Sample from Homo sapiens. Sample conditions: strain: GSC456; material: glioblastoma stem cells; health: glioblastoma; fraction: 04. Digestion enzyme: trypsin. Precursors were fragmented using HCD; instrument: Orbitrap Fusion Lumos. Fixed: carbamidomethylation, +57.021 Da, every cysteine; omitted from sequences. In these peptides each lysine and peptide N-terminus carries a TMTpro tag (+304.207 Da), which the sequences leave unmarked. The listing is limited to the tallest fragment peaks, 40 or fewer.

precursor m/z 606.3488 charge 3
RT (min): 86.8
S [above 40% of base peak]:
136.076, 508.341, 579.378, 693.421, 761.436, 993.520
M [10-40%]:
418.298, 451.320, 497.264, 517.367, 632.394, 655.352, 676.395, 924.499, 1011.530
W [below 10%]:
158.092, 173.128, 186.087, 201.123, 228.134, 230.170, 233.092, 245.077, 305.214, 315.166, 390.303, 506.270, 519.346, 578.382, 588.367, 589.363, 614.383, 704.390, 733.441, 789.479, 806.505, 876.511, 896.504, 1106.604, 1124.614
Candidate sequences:
- LVDEYSLNAGK - 99%
Modified residues: only the fixed ones
Monoisotopic mass: 1816.0228 Da
Precursor mass error: +1.0 ppm
Backbone bonds with an ion: 10 of 10
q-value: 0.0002
Source protein: Hexokinase-1 (HK1, P19367)
Location: 728-738
Organism: Homo sapiens
Neutral mass: 1816.025 Da
Order not shown by the fragments: none
Fragment matches: y1 451.320, y2 508.341, y3 579.378, y4 693.421, y5 806.505, b1 418.298, b2 517.367, b3 632.394, b4 761.436, b5 924.499, b6 1011.530, b7 1124.614, y4-NH3 676.395, y5-NH3 789.479, y6-NH3 876.511, b3-H2O 614.383, b6-H2O 993.520, b7-H2O 1106.604, a1 390.303, a4 733.441, a5 896.504, NA-CO internal 158.092, SL-CO internal 173.128, NA internal 186.087, SL internal 201.123, LN internal 228.134, DE internal 245.077, SLN internal 315.166, Y immonium 136.076, cleaved tag 305.214